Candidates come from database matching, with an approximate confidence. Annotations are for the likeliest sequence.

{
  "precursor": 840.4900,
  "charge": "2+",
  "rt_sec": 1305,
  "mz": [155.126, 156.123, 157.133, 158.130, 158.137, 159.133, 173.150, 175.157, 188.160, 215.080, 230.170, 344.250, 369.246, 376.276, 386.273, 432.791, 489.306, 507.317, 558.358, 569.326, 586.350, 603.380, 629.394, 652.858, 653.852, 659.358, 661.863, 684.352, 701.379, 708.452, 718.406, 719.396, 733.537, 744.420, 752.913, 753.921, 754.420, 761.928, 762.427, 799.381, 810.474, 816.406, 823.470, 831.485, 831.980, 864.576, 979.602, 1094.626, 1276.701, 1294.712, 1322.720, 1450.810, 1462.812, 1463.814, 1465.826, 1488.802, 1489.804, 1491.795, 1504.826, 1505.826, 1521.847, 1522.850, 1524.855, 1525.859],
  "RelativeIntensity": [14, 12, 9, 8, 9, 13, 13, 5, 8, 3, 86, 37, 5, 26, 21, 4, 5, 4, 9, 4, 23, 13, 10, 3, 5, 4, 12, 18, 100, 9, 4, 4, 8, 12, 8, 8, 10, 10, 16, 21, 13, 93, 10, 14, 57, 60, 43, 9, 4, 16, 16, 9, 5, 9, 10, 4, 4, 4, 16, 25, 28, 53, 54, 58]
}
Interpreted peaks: [(376.276, "y1 +K(+229.16)"), (733.537, "y2 +K(+229.16)"), (864.576, "y3 +M"), (979.602, "y4 +D"), (1094.626, "y5 +D"), (1294.712, "y7 +AE"), (386.273, "b1 +(+229.16)-R"), (586.350, "b3 +AE"), (701.379, "b4 +D"), (816.406, "b5 +D"), (652.858, "b7^2+ +MK(+229.16)"), (1276.701, "y7-18"), (569.326, "b3-17"), (684.352, "b4-17"), (799.381, "b5-17"), (558.358, "a3"), (831.485, "prec-18^2+"), (831.980, "prec-17^2+"), (489.306, "internal MK(+229.16)"), (230.170, "cleaved tag")]
Peptide: (+229.16)-RAEDDMK(+229.16)K(+229.16)
Assignment confidence: firm, 99%
Precursor error: +0.6 ppm
From protein: Troponin T, fast skeletal muscle (Tnnt3, Q9QZ47)
Protein's organism: Mus musculus
Measured neutral mass: 1678.965 Da

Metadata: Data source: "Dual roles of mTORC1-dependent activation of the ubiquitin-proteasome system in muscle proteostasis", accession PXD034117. Sample origin: Mus musculus. The sample: material: skeletal muscle. The digesting enzyme was trypsin. The experiment used Q Exactive HF as its mass spectrometer.